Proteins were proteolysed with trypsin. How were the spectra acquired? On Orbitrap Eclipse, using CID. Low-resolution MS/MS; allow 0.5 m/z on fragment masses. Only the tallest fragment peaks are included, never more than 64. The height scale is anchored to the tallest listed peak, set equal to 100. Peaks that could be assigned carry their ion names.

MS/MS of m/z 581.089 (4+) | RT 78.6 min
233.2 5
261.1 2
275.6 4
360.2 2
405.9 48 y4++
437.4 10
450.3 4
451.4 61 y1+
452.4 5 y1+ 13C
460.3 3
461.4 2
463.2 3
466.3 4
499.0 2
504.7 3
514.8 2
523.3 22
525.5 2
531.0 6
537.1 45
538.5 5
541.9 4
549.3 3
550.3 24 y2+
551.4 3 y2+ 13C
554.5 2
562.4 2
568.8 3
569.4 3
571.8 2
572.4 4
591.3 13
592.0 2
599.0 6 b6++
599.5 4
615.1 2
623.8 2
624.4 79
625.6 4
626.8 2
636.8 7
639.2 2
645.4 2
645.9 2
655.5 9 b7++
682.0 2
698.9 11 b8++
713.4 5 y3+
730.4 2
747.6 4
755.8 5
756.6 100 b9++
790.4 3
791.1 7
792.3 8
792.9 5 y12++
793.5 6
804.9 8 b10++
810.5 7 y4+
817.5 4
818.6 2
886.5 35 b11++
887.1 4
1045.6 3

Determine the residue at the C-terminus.
Lysine [K].

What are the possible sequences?
[+304.2071]-K[+304.2071]MDVGGLSDPYVK[+304.2071] (0.99)

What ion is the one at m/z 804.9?
The signal at m/z 804.9 corresponds to b10++, namely the first 10 residues (KMDVGGLSDP), charge 2+.